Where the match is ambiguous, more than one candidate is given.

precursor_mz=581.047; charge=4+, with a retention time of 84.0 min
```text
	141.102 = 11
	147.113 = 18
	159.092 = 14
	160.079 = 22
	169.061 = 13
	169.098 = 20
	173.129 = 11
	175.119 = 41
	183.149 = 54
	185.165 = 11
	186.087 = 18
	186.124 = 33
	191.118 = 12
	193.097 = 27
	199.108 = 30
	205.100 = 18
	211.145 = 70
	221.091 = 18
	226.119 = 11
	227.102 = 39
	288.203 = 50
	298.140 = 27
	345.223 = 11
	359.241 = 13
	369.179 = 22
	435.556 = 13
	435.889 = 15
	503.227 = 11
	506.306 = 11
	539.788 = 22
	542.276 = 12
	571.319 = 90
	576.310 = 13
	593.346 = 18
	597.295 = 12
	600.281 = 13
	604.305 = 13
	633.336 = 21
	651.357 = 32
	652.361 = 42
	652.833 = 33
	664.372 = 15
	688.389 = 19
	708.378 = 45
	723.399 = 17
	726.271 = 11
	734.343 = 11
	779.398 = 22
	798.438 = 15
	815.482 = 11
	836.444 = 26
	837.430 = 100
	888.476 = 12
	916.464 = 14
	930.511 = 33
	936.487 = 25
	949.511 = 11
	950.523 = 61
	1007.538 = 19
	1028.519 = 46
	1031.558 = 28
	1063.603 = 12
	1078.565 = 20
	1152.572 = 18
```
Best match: GYVK[+57.0215]AGPWTPEAAVEHPEAVR
Est. probability: 70%
Also possible: nothing close
Neutral mass: 2320.159 Da
What each peak is: 175.119 y1, 345.223 y3, 571.319 y5, 708.378 y6, 837.430 y7, 936.487 y8, 1007.538 y9, 1078.565 y10, 539.788 y10²⁺, 604.305 y11²⁺, 652.833 y12²⁺, 435.556 y12³⁺, 221.091 b2, 576.310 b5, 633.336 b6, 916.464 b8, 193.097 a2, 888.476 a8, 226.119 int(AGP), 298.140 int(PEA), 369.179 int(PEAA), 159.092 imm. W, 435.889 y12³⁺ iso1

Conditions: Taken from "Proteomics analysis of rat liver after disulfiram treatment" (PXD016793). The sample was obtained from Rattus norvegicus. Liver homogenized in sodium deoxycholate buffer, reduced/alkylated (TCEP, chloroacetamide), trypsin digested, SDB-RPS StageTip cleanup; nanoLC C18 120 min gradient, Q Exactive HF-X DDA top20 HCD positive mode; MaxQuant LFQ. Sample conditions: strain: Sprague-Dawley; material: liver; treatment: disulfiram; dose: 100 mg/kg body weight; medium: standard diet; time: 12 weeks. Cleaved with trypsin. MS2 fragmentation method: HCD.